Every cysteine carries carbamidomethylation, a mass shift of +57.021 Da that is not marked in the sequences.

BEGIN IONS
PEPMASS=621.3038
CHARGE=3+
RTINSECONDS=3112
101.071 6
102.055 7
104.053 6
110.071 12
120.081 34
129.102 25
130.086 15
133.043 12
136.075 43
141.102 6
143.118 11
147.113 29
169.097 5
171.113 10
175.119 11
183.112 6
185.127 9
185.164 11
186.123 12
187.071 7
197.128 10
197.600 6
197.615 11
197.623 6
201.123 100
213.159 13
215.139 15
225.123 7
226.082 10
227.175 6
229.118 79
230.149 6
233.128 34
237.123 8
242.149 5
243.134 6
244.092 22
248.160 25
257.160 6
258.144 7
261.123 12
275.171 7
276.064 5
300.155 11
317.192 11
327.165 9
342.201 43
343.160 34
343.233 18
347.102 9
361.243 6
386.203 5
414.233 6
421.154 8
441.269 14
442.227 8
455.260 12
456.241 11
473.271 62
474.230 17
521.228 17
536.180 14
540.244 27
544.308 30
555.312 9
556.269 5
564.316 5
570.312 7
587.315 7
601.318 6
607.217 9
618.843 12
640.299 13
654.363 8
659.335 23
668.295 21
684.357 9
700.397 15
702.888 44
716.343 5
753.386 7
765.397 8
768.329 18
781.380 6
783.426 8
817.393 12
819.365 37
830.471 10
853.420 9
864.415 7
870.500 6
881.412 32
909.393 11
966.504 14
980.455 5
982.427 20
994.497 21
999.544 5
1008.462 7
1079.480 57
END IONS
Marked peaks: 147.113 -> y1; 275.171 -> y2; 473.271 -> y4; 544.308 -> y5; 659.335 -> y6; 819.365 -> y7; 982.427 -> y8; 1079.480 -> y9; 540.244 -> y9(2+); 817.393 -> y14(2+); 229.118 -> b2; 342.201 -> b3; 441.269 -> b4; 570.312 -> b5; 684.357 -> b6; 783.426 -> b7; 129.102 -> y1-H2O; 130.086 -> y1-NH3; 257.160 -> y2-H2O; 258.144 -> y2-NH3; 455.260 -> y4-H2O; 456.241 -> y4-NH3; 201.123 -> a2; 141.102 -> internal-AP-CO; 169.097 -> internal-AP; 185.164 -> internal-LV-CO; 187.071 -> internal-DA; 197.128 -> internal-VP; 213.159 -> internal-LV; 226.082 -> internal-EN-H2O; 227.175 -> internal-LL; 233.128 -> internal-PY-CO; 244.092 -> internal-EN; 261.123 -> internal-PY; 276.064 -> internal-CD; 327.165 -> internal-PTQ; 343.160 -> internal-VEN; 347.102 -> internal-CDA; 421.154 -> internal-PYC; 442.227 -> internal-VENV; 474.230 -> internal-NVPY; 536.180 -> internal-PYCD; 607.217 -> internal-PYCDA; 101.071 -> imm Q; 102.055 -> imm E; 133.043 -> imm C(cam); 136.075 -> imm Y
Proposed peptides:
1. DLLVENVPYCDAPTQK (prob. 99%)
Modifications: only the fixed ones
Elemental formula: C81H128N20O28S
Calculated mass: 1860.8928 Da
Share of listed intensity explained: 61%
Backbone bonds with an ion: 13 of 15
Protein's organism: Homo sapiens
Measured neutral mass: 1860.890 Da

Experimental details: Sample organism: Homo sapiens. The proteins were cleaved with trypsin. MS/MS fragmentation: HCD.